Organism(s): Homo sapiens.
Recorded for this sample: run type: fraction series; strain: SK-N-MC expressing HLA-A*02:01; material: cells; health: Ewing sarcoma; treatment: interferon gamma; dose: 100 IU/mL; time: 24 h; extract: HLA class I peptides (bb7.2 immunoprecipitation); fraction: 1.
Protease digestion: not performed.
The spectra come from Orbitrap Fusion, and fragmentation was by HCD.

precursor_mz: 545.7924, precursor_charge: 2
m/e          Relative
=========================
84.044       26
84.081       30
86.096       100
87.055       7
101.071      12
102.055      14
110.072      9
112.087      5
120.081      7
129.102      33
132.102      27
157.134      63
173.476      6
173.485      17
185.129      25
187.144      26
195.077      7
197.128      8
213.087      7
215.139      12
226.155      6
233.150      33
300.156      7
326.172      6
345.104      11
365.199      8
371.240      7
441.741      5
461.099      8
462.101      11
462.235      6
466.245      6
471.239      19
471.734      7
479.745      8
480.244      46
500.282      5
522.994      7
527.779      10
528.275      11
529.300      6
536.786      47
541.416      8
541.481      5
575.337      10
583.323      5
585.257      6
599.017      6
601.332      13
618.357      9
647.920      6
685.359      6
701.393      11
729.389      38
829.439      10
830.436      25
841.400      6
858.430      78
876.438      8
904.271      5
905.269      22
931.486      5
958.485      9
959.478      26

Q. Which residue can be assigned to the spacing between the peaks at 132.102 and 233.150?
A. Here the gap is 101.048, a match for threonine (T) with its residue mass of 101.048.

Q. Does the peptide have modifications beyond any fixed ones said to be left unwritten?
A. No reportable modification.

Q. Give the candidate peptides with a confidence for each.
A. TLRETQETL
Confidence: very strong

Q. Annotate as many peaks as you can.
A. 132.102 is y1, 233.150 is y2, 876.438 is y7, 215.139 is b2, 371.240 is b3, 500.282 is b4, 601.332 is b5, 729.389 is b6, 365.199 is b6(2+), 858.430 is b7, 959.478 is b8, 480.244 is b8(2+), 197.128 is b2-H2O, 583.323 is b5-H2O, 841.400 is b7-NH3, 471.239 is b8-H2O(2+), 471.734 is b8-NH3(2+), 187.144 is a2, 701.393 is a6, 830.436 is a7, 931.486 is a8, 536.786 is p-H2O(2+), 84.044 is imm(E-H2O), 86.096 is imm(L/I), 101.071 is imm(Q), 102.055 is imm(E), 112.087 is imm(R-NH3)

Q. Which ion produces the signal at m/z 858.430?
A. The peak at m/z 858.430 is the ion b7, which here means the first 7 residues (TLRETQE), charge 1+.

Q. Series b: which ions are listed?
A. b2, b3, b4, b5, b6, b7 and b8.